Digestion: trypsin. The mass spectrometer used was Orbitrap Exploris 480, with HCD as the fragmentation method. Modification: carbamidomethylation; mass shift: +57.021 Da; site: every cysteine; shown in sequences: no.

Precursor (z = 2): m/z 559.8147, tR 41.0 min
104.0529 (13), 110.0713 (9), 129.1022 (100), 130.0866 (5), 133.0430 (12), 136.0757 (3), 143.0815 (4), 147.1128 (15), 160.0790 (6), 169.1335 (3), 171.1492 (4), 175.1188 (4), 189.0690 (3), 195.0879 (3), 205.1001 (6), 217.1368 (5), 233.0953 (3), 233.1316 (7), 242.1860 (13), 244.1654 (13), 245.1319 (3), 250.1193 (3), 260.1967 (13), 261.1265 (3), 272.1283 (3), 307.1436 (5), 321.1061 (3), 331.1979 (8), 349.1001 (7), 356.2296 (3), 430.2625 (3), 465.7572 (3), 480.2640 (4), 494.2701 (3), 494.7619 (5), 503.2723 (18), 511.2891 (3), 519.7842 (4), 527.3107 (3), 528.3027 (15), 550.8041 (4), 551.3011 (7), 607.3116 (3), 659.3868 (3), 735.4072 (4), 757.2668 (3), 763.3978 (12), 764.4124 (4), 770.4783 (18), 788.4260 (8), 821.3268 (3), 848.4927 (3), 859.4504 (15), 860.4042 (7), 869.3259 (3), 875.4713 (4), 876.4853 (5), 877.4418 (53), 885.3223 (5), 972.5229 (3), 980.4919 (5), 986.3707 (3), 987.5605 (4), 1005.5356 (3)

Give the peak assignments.
147.1128,y1
244.1654,y2
331.1979,y3
430.2625,y4
763.3978,y7
877.4418,y8
1005.5356,y9
503.2723,y9^2+
242.1860,b2
356.2296,b3
788.4260,b7
972.5229,b9
129.1022,y1-H2O
130.0866,y1-NH3
494.2701,y9-H2O^2+
494.7619,y9-NH3^2+
550.8041,prec-H2O^2+
551.3011,prec-NH3^2+

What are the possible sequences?
LKNGFEVSPK (high, 99%)

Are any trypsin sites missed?
Missed cleavages: 1; C-terminal to K2.

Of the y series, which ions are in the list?
y1, y2, y3, y4, y7, y8 and y9.